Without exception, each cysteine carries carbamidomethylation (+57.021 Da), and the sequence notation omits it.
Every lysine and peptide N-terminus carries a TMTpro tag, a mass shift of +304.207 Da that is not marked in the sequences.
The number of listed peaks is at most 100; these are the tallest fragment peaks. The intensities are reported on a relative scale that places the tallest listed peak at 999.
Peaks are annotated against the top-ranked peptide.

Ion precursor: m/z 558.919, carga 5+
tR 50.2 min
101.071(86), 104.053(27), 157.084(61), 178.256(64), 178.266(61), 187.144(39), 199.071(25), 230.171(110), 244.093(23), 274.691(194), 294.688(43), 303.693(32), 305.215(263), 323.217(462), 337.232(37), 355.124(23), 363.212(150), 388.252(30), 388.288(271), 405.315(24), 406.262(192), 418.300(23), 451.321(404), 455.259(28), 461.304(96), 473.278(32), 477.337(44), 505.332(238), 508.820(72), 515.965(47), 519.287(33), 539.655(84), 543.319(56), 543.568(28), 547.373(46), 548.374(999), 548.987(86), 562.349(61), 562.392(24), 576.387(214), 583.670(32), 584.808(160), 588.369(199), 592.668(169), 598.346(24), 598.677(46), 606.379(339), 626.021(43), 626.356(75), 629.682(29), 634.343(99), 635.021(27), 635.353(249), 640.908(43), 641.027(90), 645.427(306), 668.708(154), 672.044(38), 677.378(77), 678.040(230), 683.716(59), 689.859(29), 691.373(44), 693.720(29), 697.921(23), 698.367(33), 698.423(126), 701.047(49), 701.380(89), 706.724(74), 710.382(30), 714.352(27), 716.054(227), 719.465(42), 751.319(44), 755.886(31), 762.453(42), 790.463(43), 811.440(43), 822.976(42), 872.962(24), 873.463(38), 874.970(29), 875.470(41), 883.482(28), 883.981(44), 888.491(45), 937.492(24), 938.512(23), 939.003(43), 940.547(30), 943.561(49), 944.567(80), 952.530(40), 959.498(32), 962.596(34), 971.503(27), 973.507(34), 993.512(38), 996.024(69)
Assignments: none
Rank 1: none found
Neutral mass: 2789.559 Da

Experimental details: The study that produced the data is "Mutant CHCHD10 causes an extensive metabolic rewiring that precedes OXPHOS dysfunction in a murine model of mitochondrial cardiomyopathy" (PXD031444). The sample originates from Mus musculus. Experimental condition: material: heart. The protein sample was treated with trypsin for digestion. The measurements used Orbitrap Fusion Lumos as the mass spectrometer and HCD for fragmentation.